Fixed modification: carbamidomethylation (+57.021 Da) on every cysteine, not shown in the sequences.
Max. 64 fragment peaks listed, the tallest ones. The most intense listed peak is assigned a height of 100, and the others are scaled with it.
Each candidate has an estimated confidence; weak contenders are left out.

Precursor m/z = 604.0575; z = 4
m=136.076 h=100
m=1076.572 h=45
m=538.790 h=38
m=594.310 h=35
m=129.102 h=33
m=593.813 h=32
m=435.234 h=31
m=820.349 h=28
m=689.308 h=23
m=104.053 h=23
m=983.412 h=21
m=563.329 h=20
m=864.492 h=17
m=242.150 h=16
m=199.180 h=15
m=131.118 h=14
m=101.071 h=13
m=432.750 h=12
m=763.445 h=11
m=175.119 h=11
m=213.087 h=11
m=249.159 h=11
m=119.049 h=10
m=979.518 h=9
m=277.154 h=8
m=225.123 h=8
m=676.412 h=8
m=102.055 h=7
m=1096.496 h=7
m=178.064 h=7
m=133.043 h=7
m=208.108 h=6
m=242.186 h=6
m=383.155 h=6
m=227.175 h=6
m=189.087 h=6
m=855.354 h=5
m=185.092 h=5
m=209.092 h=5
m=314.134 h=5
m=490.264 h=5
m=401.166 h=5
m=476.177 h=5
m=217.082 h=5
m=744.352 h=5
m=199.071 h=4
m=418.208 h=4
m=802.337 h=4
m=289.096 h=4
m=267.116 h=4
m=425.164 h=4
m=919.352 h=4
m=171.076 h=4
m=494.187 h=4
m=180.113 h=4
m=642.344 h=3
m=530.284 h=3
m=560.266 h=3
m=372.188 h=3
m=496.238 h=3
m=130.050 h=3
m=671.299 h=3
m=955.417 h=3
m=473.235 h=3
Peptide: KGGETSEMYLIQPDTSIKPYR
Confidence in the match: 99%
Mods: none; Formula: C106H169N27O35S; Calculated mass: 2412.1995 Da; Precursor mass error: +0.6 ppm; Backbone bonds with an ion: 15 of 20; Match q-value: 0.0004; Protein match: Fibrinogen beta chain (Fgb, Q8K0E8); Organism: Mus musculus
What each peak is:
y1: 175.119
y3: 435.234
y4: 563.329
y5: 676.412
y6: 763.445
y7: 864.492
y7²⁺: 432.750
y8: 979.518
y8²⁺: 490.264
y9: 1076.572
y9²⁺: 538.790
b4: 372.188
b5: 473.235
b6: 560.266
b7: 689.308
b8: 820.349
b9: 983.412
b10: 1096.496
y3-NH3: 418.208
y10-H2O²⁺: 593.813
y10-NH3²⁺: 594.310
b7-H2O: 671.299
b8-H2O: 802.337
a9: 955.417
internal-TS-H2O: 171.076
internal-PD-CO: 185.092
internal-TS: 189.087
internal-SE-H2O: 199.071
internal-LI-CO: 199.180
internal-PD: 213.087
internal-SE: 217.082
internal-LI: 227.175
internal-IQ: 242.150
internal-IK: 242.186
internal-YL-CO: 249.159
internal-YL: 277.154
internal-PDT: 314.134
internal-PDTS: 401.166
internal-PDTSIK: 642.344
Q immonium: 101.071
E immonium: 102.055
M immonium: 104.053
Y immonium: 136.076

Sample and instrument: Species: Mus musculus. Sample conditions: strain: CD1; material: plasma; extract: heparin-bound fraction; health: normal pancreas. Proteins were cut into peptides with trypsin. The measurements were made on Q Exactive.